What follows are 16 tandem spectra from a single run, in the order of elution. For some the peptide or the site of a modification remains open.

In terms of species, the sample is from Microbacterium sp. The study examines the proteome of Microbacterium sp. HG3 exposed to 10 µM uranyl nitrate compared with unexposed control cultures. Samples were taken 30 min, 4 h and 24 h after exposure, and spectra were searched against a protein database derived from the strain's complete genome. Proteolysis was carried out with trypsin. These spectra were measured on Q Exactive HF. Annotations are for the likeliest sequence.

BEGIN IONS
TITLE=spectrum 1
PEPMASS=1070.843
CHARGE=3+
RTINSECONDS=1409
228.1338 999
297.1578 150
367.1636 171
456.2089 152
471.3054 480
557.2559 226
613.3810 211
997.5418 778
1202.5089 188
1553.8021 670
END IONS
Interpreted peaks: 471.3054 y4 | 613.3810 y6 | 997.5418 y10 | 1553.8021 y16 | 228.1338 b2 | 1202.5089 b11 | 297.1578 b3-H2O | 456.2089 int(PASEA) | 557.2559 int(PATSAE)
Rank 1: NLSETQNEQSAPASEAPATSAEPTGEAAPARK, probability 60%

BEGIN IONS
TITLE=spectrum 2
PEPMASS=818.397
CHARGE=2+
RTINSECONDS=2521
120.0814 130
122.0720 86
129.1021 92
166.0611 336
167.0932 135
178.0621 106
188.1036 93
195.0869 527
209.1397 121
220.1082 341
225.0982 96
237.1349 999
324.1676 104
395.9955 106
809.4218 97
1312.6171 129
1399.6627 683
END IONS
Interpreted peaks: 237.1349 b2 | 324.1676 b3 | 129.1021 y1-H2O | 209.1397 a2 | 120.0814 imm F
Rank 1: VHSEC(cam)LTGEAFGSLK as its M+1 isotope, probability 60%

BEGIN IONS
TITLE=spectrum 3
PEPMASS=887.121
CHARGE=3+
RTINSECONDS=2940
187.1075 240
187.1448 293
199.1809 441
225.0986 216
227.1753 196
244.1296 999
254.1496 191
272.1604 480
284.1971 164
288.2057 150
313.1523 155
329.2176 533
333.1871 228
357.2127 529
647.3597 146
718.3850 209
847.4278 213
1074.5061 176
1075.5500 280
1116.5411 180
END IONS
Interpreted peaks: 333.1871 y3 | 718.3850 y7 | 847.4278 y8 | 1075.5500 y10 | 187.1075 b2 | 244.1296 b3 | 357.2127 b4 | 329.2176 a4 | 199.1809 int(II-CO) | 227.1753 int(II) | 254.1496 int(GTL-H2O) | 272.1604 int(GTL) | 284.1971 int(GII) | 313.1523 int(QPS)
Rank 1: SVGIIANQPSQM(ox)AGTLN(deam)IEAGEKASR, probability 40%; else SVGIIANQPSQM(ox)AGTLNIEAGEKASR as its M+1 isotope, probability 35%; else SVGIIAN(deam)QPSQM(ox)AGTLNIEAGEKASR, probability 10%
Either deamidation, or the instrument picked a heavier isotope.

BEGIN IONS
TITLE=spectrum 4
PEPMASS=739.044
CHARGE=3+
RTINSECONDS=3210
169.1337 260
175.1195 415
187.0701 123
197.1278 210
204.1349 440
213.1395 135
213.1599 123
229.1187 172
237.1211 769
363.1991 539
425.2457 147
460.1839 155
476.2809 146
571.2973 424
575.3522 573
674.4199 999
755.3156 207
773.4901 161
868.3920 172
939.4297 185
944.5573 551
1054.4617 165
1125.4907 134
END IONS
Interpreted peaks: 175.1195 y1 | 363.1991 y3 | 476.2809 y4 | 575.3522 y5 | 755.3156 b6 | 868.3920 b7 | 939.4297 b8 | 1054.4617 b9 | 1125.4907 b10 | 460.1839 int(C(cam)LAD)
Rank 1: HVETQC(cam)LADAEGNVLVISTR as its M+3 isotope, probability 85%

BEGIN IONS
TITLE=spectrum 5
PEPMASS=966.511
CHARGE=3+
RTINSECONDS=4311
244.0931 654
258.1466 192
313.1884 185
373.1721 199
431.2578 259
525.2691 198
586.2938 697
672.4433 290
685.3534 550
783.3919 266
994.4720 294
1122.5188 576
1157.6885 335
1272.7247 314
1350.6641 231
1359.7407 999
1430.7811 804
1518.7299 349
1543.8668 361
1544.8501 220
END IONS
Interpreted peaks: 431.2578 y5 | 672.4433 y7 | 1157.6885 y12 | 1272.7247 y13 | 1359.7407 y14 | 1430.7811 y15 | 1543.8668 y16 | 313.1884 b3 | 586.2938 b6 | 685.3534 b7 | 1122.5188 b11-H2O | 244.0931 int(QD) | 258.1466 int(TGV) | 373.1721 int(DTGV)
Rank 1: LAQDTGVPEDNTIIASN(deam)GTVIDLKGGVAK, probability 90%

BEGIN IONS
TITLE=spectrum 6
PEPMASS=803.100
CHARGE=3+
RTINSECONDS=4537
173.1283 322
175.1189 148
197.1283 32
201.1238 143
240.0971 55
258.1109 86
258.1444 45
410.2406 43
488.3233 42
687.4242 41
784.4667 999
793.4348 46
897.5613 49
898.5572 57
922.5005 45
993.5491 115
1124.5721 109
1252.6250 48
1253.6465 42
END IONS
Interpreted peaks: 175.1189 y1 | 488.3233 y4 | 687.4242 y6 | 784.4667 y7 | 897.5613 y8 | 201.1238 b2 | 258.1444 b3 | 922.5005 b9 | 993.5491 b10 | 1124.5721 b11 | 1252.6250 b12 | 173.1283 a2 | 240.0971 int(QE-H2O) | 258.1109 int(QE) | 410.2406 int(QIPA) | 898.5572 y8 13C
Rank 1: TVGVISHVEAMQEQIPAQLTVR as its M+1 isotope, probability 98%

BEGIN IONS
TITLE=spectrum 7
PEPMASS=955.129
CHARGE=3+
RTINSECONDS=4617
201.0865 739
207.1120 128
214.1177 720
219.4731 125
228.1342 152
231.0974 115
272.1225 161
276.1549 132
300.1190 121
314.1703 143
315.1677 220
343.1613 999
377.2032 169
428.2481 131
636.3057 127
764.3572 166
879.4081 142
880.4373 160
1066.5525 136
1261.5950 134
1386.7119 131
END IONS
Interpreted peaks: 276.1549 y2 | 377.2032 y3 | 636.3057 y5 | 764.3572 y6 | 214.1177 b3 | 343.1613 b4 | 315.1677 a4 | 201.0865 int(AE) | 228.1342 int(NL) | 231.0974 int(TE) | 272.1225 int(AAE) | 314.1703 int(AEI)
Rank 1: AAAEITNLDLPERAAAM(ox)LDDQQMTEK as its M+2 isotope, probability 55%

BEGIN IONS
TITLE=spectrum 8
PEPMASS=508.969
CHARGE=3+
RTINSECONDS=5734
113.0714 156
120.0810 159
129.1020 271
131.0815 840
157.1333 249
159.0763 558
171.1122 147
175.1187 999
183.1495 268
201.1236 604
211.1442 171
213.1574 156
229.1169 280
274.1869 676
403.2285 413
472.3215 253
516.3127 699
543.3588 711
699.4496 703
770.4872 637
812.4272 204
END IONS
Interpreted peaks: 175.1187 y1 | 472.3215 y4 | 543.3588 y5 | 699.4496 y7 | 770.4872 y8 | 159.0763 b2 | 131.0815 a2 | 171.1122 int(VA) | 183.1495 int(PI-CO) | 211.1442 int(PI) | 213.1574 int(IV)
Rank 1: GTSGAAPIVAGVAALIR as its M+1 isotope, probability 90%

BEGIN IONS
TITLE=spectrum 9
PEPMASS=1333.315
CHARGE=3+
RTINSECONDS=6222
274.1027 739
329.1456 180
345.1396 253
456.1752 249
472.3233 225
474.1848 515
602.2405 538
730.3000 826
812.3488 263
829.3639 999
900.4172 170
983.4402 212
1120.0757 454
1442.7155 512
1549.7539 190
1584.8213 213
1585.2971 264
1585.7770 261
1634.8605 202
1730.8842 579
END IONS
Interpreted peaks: 472.3233 y4 | 1730.8842 y15 | 1442.7155 y26++ | 1549.7539 y28++ | 1585.2971 y29++ | 274.1027 b3 | 345.1396 b4 | 474.1848 b5 | 602.2405 b6 | 730.3000 b7 | 829.3639 b8 | 900.4172 b9 | 456.1752 b5-H2O | 812.3488 b8-NH3 | 983.4402 b10-H2O | 329.1456 int(AEQ)
Rank 1: ASDAEQQVATLTSELVDAPQ(deam)PDGEEAPSRQQFEAILR, probability 20%; else ASDAEQQVATLTSELVDAPQPDGEEAPSRQ(deam)QFEAILR, probability 15%; else ASDAEQQVATLTSELVDAPQPDGEEAPSRQQ(deam)FEAILR, probability 15%
Localization is not certain.

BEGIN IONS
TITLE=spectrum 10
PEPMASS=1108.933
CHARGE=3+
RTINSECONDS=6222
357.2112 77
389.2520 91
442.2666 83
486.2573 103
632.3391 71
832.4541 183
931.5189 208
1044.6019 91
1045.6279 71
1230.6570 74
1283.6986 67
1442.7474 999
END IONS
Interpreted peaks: 389.2520 y3 | 632.3391 y6 | 832.4541 y8 | 931.5189 y9 | 1044.6019 y10 | 1230.6570 y12 | 1442.7474 y14 | 486.2573 b5 | 1283.6986 y24-NH3++ | 357.2112 int(KLD) | 442.2666 int(AEKL)
Rank 1: VIASDIAAEKLDTLKAELPDADIVTVAGDLTR as its M+1 isotope, probability 90%

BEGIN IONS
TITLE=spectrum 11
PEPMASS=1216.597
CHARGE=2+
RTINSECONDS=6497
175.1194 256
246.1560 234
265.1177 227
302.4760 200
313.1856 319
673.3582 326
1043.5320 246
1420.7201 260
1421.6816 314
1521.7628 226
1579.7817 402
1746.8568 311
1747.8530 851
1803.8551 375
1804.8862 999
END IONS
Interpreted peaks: 175.1194 y1 | 246.1560 y2 | 673.3582 y6 | 1043.5320 y10 | 1420.7201 y13 | 1521.7628 y14 | 1746.8568 y17 | 1803.8551 y18 | 265.1177 b2 | 1747.8530 y17 13C
Rank 1: TYSYLGPAGTFTEAALDQVAEAR as its M+1 isotope, probability 90%

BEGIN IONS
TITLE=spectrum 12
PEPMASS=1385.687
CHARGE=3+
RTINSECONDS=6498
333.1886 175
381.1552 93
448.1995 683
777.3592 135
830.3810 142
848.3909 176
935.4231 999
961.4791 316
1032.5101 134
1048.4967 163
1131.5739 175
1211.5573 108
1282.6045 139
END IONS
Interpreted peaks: 333.1886 y3 | 935.4231 y9 | 1048.4967 y10 | 1211.5573 y11 | 1282.6045 y12 | 448.1995 b3 | 777.3592 b6 | 848.3909 b7 | 961.4791 b8 | 1032.5101 b9 | 1131.5739 b10 | 830.3810 b7-H2O
Rank 1: FYHLDTAIAVLDPVQGLENGGPEHANIAYLPGAFDDASR as its M+1 isotope, probability 70%; else FYHLDTAIAVLDPVQGLEN(deam)GGPEHANIAYLPGAFDDASR, probability 15%
Either deamidation, or the instrument picked a heavier isotope.

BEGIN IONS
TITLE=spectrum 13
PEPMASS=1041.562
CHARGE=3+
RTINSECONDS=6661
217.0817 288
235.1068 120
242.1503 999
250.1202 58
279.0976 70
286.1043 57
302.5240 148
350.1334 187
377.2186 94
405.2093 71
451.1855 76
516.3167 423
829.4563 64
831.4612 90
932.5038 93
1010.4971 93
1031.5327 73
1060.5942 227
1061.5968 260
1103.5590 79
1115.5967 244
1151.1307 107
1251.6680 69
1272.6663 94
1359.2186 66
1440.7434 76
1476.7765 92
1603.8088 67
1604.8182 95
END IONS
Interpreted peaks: 516.3167 y4 | 831.4612 y7 | 932.5038 y8 | 1060.5942 y9 | 1272.6663 y11 | 1603.8088 y14 | 242.1503 b3 | 405.2093 b4 | 377.2186 a4 | 217.0817 int(DT) | 235.1068 int(AY) | 279.0976 int(YD) | 350.1334 int(AYD) | 1061.5968 y9 13C | 1604.8182 y14 13C
Rank 1: GLAYDTSLAGWLLRPSFPDKTLSDLVER as its M+2 isotope, probability 90%

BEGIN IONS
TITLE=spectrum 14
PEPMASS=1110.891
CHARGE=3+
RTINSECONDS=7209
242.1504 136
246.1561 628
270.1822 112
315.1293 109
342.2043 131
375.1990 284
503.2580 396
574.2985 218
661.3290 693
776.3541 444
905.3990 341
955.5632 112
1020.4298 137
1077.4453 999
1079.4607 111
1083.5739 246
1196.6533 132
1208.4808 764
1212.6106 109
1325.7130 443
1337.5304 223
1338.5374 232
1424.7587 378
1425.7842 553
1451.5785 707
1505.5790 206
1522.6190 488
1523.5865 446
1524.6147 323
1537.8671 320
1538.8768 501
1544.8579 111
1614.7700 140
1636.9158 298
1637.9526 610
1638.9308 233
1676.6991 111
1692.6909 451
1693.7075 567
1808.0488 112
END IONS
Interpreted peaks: 246.1561 y2 | 375.1990 y3 | 503.2580 y4 | 574.2985 y5 | 661.3290 y6 | 776.3541 y7 | 905.3990 y8 | 1020.4298 y9 | 1077.4453 y10 | 1208.4808 y11 | 1337.5304 y12 | 1451.5785 y13 | 1522.6190 y14 | 1692.6909 y16 | 1083.5739 b10 | 1196.6533 b11 | 1325.7130 b12 | 1424.7587 b13 | 1537.8671 b14 | 1636.9158 b15 | 1212.6106 b23++ | 1505.5790 y14-NH3 | 242.1504 int(GIA) | 270.1822 int(LVG) | 315.1293 int(ANE) | 342.2043 int(LEV) | 1338.5374 y12 13C | 1538.8768 b14 13C | 1693.7075 y16 13C
Rank 1: ITGIAQRLDDLEVLVGLANEMGDEDSAQEAR as its M+2 isotope, probability 98%

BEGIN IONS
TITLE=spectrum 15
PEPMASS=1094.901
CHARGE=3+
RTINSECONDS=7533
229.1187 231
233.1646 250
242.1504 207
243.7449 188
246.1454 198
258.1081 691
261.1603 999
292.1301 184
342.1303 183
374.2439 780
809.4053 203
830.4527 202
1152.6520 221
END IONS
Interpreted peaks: 246.1454 y3 | 261.1603 b2 | 374.2439 b3 | 830.4527 b7 | 233.1646 a2 | 229.1187 int(LD) | 242.1504 int(LQ) | 258.1081 int(QE) | 292.1301 int(YQ) | 342.1303 int(PDE)
Rank 1: FILLDDIAKPTVLQAPDESLM(ox)FAAYQEVGA as its M+1 isotope, probability 60%

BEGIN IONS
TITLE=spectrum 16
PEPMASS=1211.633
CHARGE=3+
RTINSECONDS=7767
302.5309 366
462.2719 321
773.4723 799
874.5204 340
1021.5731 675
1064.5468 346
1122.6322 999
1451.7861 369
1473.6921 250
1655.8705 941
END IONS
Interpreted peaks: 773.4723 y7 | 874.5204 y8 | 1021.5731 y9 | 1122.6322 y10 | 1451.7861 y13 | 1655.8705 y15 | 462.2719 b4 | 1064.5468 b9
Rank 1: KGIYPNLDYPSGPAYNLIGFDTLTFTPLFVAAR as its M+1 isotope, probability 75%; else KGIYPNLDYPSGPAYN(deam)LIGFDTLTFTPLFVAAR, probability 15%
Either deamidation, or the instrument picked a heavier isotope.